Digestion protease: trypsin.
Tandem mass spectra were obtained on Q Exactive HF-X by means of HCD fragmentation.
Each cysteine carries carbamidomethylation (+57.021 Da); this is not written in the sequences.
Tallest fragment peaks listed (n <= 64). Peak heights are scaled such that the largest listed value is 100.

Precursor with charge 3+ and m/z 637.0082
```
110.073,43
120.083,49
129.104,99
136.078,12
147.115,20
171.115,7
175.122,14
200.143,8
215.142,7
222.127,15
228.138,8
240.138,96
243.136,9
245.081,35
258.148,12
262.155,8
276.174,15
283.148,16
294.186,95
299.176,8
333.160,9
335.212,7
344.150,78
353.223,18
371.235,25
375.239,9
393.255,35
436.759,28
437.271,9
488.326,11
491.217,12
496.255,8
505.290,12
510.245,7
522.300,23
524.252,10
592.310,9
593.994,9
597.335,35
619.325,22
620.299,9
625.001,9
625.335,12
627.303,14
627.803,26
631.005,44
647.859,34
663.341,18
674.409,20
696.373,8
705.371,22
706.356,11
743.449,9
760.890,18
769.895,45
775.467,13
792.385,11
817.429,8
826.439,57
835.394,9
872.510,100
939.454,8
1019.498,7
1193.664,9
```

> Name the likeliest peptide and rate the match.
- EKIEDTPSHPTWLVTR | very high, 99%

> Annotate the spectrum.
175.122 [y1 +R], 276.174 [y2 +T], 375.239 [y3 +V], 488.326 [y4 +L], 674.409 [y5 +W], 872.510 [y7 +PT], 436.759 [y7++], 505.290 [y8++ +H], 1193.664 [y10 +PS], 597.335 [y10++], 647.859 [y11++ +T], 705.371 [y12++ +D], 769.895 [y13++ +E], 826.439 [y14++ +I], 593.994 [y15+++ +K], 258.148 [b2 +EK], 371.235 [b3 +I], 817.429 [b14++], 696.373 [y12-H2O++], 760.890 [y13-H2O++], 240.138 [b2-H2O], 353.223 [b3-H2O], 1019.498 [b9-H2O], 510.245 [b9-H2O++], 631.005 [precursor-H2O+++], 215.142 [internal-IE-CO], 243.136 [internal-IE], 245.081 [internal-ED], 110.073 [immonium H]
Another precursor seems to contribute: QGFFEATGDTAK, charge 2, m/z 636.31; its peaks: 147.115 [y1], 333.160 [b3], 663.341 [y7], 792.385 [y8], 939.454 [y9]